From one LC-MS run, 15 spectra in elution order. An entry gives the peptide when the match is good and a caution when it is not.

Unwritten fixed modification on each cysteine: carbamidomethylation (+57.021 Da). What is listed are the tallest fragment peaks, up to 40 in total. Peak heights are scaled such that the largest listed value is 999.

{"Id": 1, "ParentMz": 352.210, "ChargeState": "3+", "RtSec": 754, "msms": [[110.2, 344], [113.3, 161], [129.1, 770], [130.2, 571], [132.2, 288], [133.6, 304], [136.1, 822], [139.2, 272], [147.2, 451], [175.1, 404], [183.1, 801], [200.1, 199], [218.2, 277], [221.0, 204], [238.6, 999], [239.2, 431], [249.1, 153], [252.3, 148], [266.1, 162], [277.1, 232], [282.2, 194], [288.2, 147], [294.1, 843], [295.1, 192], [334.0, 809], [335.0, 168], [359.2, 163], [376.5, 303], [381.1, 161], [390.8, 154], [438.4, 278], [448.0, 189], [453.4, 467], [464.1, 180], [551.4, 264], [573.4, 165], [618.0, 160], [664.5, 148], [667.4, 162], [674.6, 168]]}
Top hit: RHPILGYAK (prob. 99%)
Bonds covered: 7 of 8
Assigned peaks: 110.2 is immonium H; 129.1 is a1 or y1-H2O; 136.1 is immonium Y; 147.2 is y1; 200.1 is y2-H2O; 218.2 is y2; 266.1 is a2; 277.1 is b2-NH3; 294.1 is b2; 381.1 is y3 or y7^2; 438.4 is y4; 551.4 is y5; 664.5 is y6; 674.6 is b6

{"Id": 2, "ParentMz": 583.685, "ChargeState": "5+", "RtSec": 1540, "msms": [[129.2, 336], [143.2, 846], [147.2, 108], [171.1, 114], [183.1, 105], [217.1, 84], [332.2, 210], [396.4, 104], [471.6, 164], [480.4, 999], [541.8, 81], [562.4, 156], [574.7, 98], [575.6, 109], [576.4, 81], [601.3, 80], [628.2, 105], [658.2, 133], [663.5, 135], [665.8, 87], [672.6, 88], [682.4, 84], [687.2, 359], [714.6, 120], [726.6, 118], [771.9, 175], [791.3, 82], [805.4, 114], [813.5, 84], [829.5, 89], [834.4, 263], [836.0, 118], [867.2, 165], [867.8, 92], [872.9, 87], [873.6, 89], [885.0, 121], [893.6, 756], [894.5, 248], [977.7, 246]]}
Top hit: GIDENGRPIYDDANRPGDPAKSEDGKK (prob. 90%)
Bonds covered: 6 of 26
Assigned peaks: 129.2 is y1-H2O; 143.2 is a2; 147.2 is y1; 171.1 is b2; 332.2 is y3; 396.4 is y7^2; 480.4 is y9^2; 663.5 is y6; 791.3 is y7

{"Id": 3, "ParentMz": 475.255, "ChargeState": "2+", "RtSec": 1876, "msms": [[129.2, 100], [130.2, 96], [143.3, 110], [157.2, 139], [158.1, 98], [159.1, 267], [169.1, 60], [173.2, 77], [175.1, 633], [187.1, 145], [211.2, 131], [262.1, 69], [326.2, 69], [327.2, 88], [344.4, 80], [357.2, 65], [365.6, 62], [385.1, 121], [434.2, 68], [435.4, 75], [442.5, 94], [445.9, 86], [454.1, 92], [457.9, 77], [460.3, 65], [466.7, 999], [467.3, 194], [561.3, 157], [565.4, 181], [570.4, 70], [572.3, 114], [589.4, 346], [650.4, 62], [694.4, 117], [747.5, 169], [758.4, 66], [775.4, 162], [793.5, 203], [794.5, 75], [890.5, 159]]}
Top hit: RVEGFWR (prob. 99%)
Bonds covered: 6 of 6
Assigned peaks: 129.2 is a1; 157.2 is y1-H2O; 159.1 is immonium W; 175.1 is y1; 344.4 is y2-NH3; 357.2 is a3; 385.1 is b3; 442.5 is b4; 466.7 is precursor-H2O^2; 565.4 is y4; 572.3 is b5-NH3; 589.4 is b5; 694.4 is y5; 747.5 is a6; 758.4 is b6-NH3; 775.4 is b6; 793.5 is y6; 794.5 is y6 M+1

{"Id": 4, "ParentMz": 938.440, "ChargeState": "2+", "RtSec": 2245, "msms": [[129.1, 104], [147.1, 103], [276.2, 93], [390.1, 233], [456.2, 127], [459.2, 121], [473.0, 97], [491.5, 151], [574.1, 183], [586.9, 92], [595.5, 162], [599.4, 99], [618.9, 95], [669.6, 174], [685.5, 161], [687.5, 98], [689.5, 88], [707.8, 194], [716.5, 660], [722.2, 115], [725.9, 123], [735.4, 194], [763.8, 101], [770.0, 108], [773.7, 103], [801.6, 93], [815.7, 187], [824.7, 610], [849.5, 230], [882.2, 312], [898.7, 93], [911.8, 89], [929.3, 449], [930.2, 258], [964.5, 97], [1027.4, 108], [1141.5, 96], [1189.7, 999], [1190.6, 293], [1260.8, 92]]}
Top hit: IDTDGNAPKDNPFTGGEK (prob. 99%)
Bonds covered: 12 of 17
Assigned peaks: 129.1 is y1-H2O; 147.1 is y1; 276.2 is y2; 390.1 is y4; 491.5 is y5; 595.5 is y11^2; 599.4 is b6-NH3; 687.5 is b7; 716.5 is y14^2; 735.4 is y7; 824.7 is y16^2; 849.5 is y8; 882.2 is y17^2; 929.3 is precursor-H2O^2; 964.5 is y9; 1027.4 is b10; 1141.5 is b11; 1189.7 is y11; 1190.6 is y11 M+1; 1260.8 is y12

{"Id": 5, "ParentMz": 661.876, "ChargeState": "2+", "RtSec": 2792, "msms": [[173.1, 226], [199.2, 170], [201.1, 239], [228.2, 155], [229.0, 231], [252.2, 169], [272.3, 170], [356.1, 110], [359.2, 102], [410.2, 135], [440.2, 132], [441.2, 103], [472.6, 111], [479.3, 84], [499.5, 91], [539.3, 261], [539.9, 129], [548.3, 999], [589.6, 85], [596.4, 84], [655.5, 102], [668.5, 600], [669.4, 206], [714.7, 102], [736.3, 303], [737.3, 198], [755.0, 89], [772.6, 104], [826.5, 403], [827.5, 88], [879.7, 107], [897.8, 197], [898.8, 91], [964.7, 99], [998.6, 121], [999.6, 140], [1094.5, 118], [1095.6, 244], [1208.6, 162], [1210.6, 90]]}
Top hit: INPTAGTPVLPSR (prob. 99%)
Bonds covered: 5 of 12; From protein: Ribonuclease R (rnr, A0AAX3WLK4); Taxon: Methylorubrum extorquens
Assigned peaks: 228.2 is b2; 359.2 is y3; 479.3 is b5-H2O; 548.3 is y11^2; 596.4 is y12-H2O^2; 655.5 is b7; 668.5 is y6; 669.4 is y6 M+1; 826.5 is y8; 827.5 is y8 M+1; 964.7 is b10; 998.6 is y10; 1095.6 is y11

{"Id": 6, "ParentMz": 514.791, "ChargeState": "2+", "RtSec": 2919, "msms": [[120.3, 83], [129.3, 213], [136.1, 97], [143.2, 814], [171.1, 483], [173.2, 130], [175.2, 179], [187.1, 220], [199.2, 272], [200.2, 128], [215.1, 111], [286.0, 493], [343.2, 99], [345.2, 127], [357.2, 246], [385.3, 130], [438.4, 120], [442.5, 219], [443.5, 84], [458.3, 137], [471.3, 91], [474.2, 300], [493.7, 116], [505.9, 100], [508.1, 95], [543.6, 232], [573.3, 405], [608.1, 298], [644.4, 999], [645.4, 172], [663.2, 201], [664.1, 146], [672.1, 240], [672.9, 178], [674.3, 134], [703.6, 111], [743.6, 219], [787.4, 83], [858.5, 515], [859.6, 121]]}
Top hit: GIDVAVEAVR (prob. 99%)
Bonds covered: 7 of 9
Assigned peaks: 143.2 is a2; 171.1 is b2; 175.2 is y1; 286.0 is b3; 345.2 is y3; 357.2 is a4; 385.3 is b4; 474.2 is y4; 505.9 is precursor-H2O^2; 573.3 is y5; 644.4 is y6; 645.4 is y6 M+1; 743.6 is y7; 858.5 is y8; 859.6 is y8 M+1

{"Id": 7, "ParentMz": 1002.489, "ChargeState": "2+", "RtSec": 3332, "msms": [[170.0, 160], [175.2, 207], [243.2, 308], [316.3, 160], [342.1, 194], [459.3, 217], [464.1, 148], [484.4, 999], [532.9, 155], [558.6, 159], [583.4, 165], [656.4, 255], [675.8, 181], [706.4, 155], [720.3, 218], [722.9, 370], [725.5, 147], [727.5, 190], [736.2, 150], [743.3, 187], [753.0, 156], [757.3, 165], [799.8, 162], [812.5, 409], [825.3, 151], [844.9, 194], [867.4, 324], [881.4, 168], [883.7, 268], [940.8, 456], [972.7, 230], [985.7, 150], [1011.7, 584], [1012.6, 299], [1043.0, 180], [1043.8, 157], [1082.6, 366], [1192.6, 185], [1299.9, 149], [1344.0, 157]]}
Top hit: MTGEESAESAAGAGTAVPLVR (prob. 90%)
Bonds covered: 9 of 20
Assigned peaks: 175.2 is y1; 484.4 is y4; 583.4 is y5; 706.4 is b7; 812.5 is y8; 883.7 is y9; 940.8 is y10; 1011.7 is y11; 1012.6 is y11 M+1; 1082.6 is y12; 1192.6 is b13

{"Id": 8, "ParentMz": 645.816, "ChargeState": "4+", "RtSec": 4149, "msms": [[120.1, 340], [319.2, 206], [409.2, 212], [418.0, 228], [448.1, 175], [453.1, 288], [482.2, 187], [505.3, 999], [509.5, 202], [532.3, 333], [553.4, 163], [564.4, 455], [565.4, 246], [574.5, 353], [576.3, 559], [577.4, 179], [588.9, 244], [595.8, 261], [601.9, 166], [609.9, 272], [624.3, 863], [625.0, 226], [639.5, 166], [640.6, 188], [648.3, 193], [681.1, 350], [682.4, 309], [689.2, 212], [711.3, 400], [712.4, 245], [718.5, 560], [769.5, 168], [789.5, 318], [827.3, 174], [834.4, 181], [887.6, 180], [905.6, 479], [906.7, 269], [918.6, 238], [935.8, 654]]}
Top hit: HLLEAM[+15.9949]PPWQGGGHMIEDVTFAK (prob. 90%)
Bonds covered: 5 of 22
Assigned peaks: 120.1 is immonium F; 564.4 is b5; 595.8 is y10^2; 624.3 is y11^2 or y17^3; 681.1 is y13^2; 711.3 is b6; 905.6 is b8; 906.7 is b8 M+1; 935.8 is y17^2

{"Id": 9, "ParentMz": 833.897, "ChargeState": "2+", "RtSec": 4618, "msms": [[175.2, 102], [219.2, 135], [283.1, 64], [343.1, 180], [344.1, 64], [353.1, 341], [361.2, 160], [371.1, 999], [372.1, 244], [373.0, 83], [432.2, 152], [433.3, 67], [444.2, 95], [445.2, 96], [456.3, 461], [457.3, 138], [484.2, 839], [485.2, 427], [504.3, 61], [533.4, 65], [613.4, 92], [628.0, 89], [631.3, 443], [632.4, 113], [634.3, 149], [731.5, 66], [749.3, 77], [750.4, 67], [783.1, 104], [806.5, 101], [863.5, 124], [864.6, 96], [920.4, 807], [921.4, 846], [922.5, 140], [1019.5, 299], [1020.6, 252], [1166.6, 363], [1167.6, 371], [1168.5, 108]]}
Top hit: QSTAIFVGGGDMAAGER (prob. 99%)
Bonds covered: 10 of 16
Assigned peaks: 175.2 is y1; 343.1 is y3-H2O; 361.2 is y3; 371.1 is b4-NH3; 372.1 is b4-NH3 M+1; 432.2 is y4; 484.2 is b5-NH3; 631.3 is b6-NH3; 632.4 is b6-NH3 M+1; 634.3 is y6; 731.5 is y7-H2O; 749.3 is y7; 806.5 is y8; 863.5 is y9; 920.4 is y10; 1019.5 is y11; 1166.6 is y12

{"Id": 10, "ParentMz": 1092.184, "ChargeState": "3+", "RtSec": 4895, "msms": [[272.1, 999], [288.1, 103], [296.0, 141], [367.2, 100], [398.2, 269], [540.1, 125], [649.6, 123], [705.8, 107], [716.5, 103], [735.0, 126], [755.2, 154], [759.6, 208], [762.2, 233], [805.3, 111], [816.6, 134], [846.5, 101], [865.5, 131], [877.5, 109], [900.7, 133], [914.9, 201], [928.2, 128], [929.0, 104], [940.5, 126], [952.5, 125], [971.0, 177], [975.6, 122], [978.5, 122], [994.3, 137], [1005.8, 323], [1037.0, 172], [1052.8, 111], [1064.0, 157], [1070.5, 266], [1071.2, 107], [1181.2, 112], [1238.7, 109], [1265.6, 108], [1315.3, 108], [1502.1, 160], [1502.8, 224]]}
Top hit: FLHVSTDEVYGSLPPDAFFTEESRYDPR (prob. 90%)
Bonds covered: 6 of 27
Assigned peaks: 272.1 is y2; 398.2 is b3; 759.6 is y12^2; 865.5 is y14^2; 914.9 is b17^2; 1005.8 is y26^3; 1502.1 is b26^2

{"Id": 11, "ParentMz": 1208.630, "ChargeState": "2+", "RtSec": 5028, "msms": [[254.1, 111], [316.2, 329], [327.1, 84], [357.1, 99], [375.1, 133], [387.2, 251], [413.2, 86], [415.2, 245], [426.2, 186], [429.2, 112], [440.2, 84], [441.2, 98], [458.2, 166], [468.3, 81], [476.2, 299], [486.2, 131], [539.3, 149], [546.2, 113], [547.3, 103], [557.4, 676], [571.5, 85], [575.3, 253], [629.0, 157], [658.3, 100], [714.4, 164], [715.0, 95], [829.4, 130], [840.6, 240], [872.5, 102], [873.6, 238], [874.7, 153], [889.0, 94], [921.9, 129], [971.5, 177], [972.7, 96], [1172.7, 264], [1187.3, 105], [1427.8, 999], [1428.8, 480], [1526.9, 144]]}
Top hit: VTAATMPAFVPGTPSDGQLVTSLR (prob. 90%)
Bonds covered: 7 of 23
Assigned peaks: 254.1 is b3-H2O; 357.1 is y3-H2O; 375.1 is y3; 426.2 is b5-H2O; 458.2 is y4-H2O; 476.2 is y4; 557.4 is b6-H2O; 575.3 is b6 or y5; 714.4 is y14^2; 872.5 is b9-H2O; 873.6 is y8; 874.7 is y8 M+1; 921.9 is y18^2; 971.5 is b10-H2O or y9-NH3; 1172.7 is y11; 1427.8 is y14; 1526.9 is y15

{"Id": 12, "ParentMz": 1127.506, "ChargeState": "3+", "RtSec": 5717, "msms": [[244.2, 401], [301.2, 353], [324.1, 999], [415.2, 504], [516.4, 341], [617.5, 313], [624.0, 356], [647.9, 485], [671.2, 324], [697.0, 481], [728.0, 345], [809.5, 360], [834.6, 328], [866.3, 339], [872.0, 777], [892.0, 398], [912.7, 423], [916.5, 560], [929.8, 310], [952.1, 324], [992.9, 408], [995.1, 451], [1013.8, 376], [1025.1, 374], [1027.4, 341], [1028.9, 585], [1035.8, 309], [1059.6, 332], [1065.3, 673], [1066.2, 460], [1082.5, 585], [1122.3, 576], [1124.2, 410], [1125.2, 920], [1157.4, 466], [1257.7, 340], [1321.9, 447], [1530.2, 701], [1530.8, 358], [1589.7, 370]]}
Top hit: DAHPMAVMVACVGALSAFYHDSTDISDESQR (prob. 60%)
Assigned peaks: 324.1 is b3; 834.6 is y7; 916.5 is b26^3; 929.8 is y16^2; 1065.3 is b20^2; 1122.3 is b21^2

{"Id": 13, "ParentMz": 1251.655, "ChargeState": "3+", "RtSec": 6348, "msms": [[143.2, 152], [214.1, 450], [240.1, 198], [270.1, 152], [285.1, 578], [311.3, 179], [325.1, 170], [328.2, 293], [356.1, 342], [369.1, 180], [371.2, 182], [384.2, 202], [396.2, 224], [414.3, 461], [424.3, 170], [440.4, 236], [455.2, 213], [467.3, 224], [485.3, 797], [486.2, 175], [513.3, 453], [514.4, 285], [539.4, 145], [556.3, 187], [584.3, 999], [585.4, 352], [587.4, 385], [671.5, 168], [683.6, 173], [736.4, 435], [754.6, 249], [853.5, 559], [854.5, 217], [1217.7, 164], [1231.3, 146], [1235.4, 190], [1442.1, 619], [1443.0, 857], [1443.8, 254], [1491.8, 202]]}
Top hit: AAAAAEVSTVPGFLGVIESPEHAVTIADEIGYPVMIK (prob. 90%)
Bonds covered: 9 of 36; From protein: propionyl-CoA carboxylase (pccA, Q84FZ0); Taxon: Methylorubrum extorquens
Assigned peaks: 143.2 is b2 or b4^2; 214.1 is b3; 285.1 is b4; 328.2 is a5; 356.1 is b5; 467.3 is b6-H2O; 485.3 is b6; 486.2 is b6 M+1; 513.3 is b12^2; 556.3 is a7; 584.3 is b7; 585.4 is b7 M+1; 587.4 is y5; 671.5 is b8; 853.5 is b10-H2O; 854.5 is b10-H2O M+1; 1217.7 is y11-H2O; 1442.1 is y27^2

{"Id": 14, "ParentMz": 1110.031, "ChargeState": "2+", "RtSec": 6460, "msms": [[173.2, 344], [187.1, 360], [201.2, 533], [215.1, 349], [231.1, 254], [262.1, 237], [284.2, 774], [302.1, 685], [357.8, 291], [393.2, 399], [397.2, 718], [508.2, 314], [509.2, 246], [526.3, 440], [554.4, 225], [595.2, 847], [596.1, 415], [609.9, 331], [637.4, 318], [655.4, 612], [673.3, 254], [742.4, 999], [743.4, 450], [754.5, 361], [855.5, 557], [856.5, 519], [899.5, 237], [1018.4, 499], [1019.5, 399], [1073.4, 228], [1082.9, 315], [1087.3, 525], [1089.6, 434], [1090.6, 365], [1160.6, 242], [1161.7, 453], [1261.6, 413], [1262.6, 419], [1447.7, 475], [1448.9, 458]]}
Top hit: TVTIEEVGETAAYLFSDMSR (prob. 99%)
Bonds covered: 14 of 19; From protein: Enoyl-[acyl-carrier-protein] reductase [NADH] (Mchl_4661, B7KQ42); Taxon: Methylorubrum extorquens
Assigned peaks: 173.2 is a2; 201.2 is b2; 262.1 is y2; 284.2 is b3-H2O; 302.1 is b3; 393.2 is y3; 397.2 is b4-H2O; 508.2 is y4; 526.3 is b5-H2O; 595.2 is y5; 596.1 is y5 M+1; 655.4 is b6-H2O; 673.3 is b6; 742.4 is y6; 743.4 is y6 M+1; 754.5 is b7-H2O; 855.5 is y7; 1018.4 is y8; 1019.5 is y8 M+1; 1089.6 is y9; 1090.6 is y9 M+1; 1160.6 is y10; 1261.6 is y11; 1447.7 is y13; 1448.9 is y13 M+1

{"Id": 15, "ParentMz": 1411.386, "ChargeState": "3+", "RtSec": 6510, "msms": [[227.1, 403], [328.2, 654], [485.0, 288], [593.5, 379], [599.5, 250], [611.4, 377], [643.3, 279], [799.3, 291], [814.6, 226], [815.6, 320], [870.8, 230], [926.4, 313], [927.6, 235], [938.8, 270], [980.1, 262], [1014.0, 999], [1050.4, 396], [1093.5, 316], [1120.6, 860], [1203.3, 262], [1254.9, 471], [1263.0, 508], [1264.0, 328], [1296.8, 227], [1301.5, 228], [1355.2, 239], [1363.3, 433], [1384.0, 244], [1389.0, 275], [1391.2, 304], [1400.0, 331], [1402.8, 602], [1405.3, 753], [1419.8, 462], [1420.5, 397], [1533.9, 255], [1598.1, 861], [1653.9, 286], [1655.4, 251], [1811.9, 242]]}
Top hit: VAPETLWELGAEVISIGVEPDGFNINHDVGSTAPETLVQK (prob. 60%)
Assigned peaks: 611.4 is b6; 814.6 is y7; 926.4 is b8; 927.6 is b8 M+1; 1014.0 is y19^2; 1263.0 is y24^2 or b24^2; 1296.8 is b12; 1355.2 is y38^3; 1405.3 is precursor-H2O^3; 1653.9 is y32^2; 1811.9 is y34^2

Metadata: Sample species: Methylorubrum extorquens PA1. Sample details: strain: PA1; material: bacterial cells. Enzyme: trypsin. Data were collected with HCD fragmentation on Orbitrap Fusion. Expect fragment mass errors of up to 0.5 m/z.